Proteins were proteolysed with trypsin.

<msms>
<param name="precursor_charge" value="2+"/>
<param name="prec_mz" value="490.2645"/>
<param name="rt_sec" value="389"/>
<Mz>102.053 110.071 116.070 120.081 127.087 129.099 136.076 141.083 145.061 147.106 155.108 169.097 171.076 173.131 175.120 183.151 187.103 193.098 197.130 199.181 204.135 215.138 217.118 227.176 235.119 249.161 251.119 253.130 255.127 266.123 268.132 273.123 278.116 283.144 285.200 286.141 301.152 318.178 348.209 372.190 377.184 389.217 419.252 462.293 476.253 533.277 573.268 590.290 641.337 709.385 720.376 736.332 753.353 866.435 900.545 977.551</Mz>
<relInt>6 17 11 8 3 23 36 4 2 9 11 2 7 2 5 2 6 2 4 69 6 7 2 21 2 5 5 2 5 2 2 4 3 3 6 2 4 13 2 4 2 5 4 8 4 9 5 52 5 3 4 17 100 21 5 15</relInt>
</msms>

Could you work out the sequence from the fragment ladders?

The 2+ precursor at m/z 490.2645 corresponds to a neutral mass of 978.514 Da.

Series: y; read from: C-terminus; start: water plus a proton (19.018):
y2 204.135: +185.117 = a gap that fits G + K (order open)
y3 318.178: +114.043 = N
y4 389.217: +71.039 = A
y5 476.253: +87.036 = S
y6 533.277: +57.024 = G
y7 590.290: +57.013 = G
y8 753.353: +163.063 = Y
y9 866.435: +113.082 = L/I
MH+ minus the last y ion: 113.09 = L/I

Reading, N- to C-terminus: LLYGGSAN[gap 185.117] (unresolved stretches are given as masses). I and L are not distinguished.

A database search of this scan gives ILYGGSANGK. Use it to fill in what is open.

185.117 Da is GK, whose residues add up to 185.116.
Total: 978.513 Da calculated, 978.514 Da from the precursor.

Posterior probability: 99%
Interpreted peaks: y2 204.135 | y3 318.178 | y4 389.217 | y5 476.253 | y6 533.277 | y7 590.290 | y8 753.353 | y8(2+) 377.184 | y9 866.435 | b2 227.176 | y3-NH3 301.152 | y4-NH3 372.190 | y7-NH3 573.268 | y8-NH3 736.332 | a2 199.181 | int(GS) 145.061 | int(SAN) 273.123 | int(YGG) 278.116 | imm. Y 136.076